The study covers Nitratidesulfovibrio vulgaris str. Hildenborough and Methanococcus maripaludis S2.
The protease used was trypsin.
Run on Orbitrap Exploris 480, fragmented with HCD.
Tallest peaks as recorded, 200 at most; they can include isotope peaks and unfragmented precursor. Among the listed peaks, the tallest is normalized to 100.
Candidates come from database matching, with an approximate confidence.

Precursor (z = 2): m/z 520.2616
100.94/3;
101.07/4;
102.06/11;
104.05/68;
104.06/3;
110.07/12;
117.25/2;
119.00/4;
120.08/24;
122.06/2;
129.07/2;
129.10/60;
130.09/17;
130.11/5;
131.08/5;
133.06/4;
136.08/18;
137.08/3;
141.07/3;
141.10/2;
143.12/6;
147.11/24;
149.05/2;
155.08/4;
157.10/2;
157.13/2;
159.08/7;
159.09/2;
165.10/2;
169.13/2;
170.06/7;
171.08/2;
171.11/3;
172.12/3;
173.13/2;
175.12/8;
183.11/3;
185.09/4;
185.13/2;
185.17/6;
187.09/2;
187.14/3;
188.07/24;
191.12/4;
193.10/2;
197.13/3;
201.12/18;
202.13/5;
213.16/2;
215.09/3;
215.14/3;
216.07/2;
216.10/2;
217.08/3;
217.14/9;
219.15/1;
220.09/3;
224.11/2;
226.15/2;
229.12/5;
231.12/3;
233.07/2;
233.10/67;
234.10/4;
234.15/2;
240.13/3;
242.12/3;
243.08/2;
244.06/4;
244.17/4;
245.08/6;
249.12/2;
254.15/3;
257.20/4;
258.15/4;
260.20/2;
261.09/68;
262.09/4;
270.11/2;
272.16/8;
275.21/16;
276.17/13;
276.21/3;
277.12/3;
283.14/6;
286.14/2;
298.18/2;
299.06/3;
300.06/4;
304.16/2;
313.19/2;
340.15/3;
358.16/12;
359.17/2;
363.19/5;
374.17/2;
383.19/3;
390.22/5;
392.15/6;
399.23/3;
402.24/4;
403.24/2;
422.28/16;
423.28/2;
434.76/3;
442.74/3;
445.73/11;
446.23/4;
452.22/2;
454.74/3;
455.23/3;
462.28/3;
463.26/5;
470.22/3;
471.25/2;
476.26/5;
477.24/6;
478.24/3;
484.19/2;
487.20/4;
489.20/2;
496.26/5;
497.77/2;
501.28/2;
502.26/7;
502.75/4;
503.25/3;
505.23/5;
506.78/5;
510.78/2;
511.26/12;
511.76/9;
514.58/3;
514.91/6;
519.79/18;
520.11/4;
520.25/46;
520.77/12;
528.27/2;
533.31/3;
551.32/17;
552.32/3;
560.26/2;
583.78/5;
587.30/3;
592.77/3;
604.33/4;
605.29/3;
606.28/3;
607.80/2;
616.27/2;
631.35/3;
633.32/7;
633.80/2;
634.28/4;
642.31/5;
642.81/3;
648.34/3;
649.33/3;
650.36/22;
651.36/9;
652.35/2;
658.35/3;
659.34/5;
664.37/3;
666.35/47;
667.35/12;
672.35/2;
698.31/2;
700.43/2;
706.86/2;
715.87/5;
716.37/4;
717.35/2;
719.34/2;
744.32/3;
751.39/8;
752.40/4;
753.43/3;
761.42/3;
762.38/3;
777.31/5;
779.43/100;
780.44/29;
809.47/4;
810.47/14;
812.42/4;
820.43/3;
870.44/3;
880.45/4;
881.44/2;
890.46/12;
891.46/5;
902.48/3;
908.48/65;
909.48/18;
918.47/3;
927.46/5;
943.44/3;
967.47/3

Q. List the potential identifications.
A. MEIDEFKK
Est. probability: 99%
Lower-ranked matches: -

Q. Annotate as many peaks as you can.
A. 779.43 [y6], 261.09 [b2], 104.05 [immonium M], 233.10 [a2], 908.48 [y7], 129.10 [y1-H2O], 666.35 [y5], 780.44 [y6 M+1], 120.08 [immonium F], 147.11 [y1], 909.48 [y7 M+1], 201.12 [int. ID-CO], 551.32 [y4], 130.09 [y1-NH3], 275.21 [y2], 422.28 [y3], 276.17 [int. FK], 358.16 [int. EID], 890.46 [y7-H2O], 667.35 [y5 M+1], 511.26 [precursor-H2O++], 445.73 [y7-H2O++], 102.06 [immonium E], 511.76 [precursor-H2O++ M+1], 392.15 [int. DEF], 245.08 [int. DE], 229.12 [int. ID], 505.23 [int. IDEF], 130.11 [y1-H2O M+1], 202.13 [int. ID-CO M+1], 390.22 [y6++], 891.46 [y7-H2O M+1], 234.10 [a2 M+1], 446.23 [y7-H2O++ M+1], 487.20 [int. EIDE], 262.09 [b2 M+1], 257.20 [y2-H2O], 649.33 [y5-NH3], 648.34 [y5-H2O], 533.31 [y4-H2O], 761.42 [y6-H2O], 454.74 [y7++], 217.08 [int. DE-CO], 340.15 [int. EID-H2O], 489.20 [b4], 374.17 [b3], 423.28 [y3 M+1], 243.08 [b2-H2O]

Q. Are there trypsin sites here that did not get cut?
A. missed=1; after K7.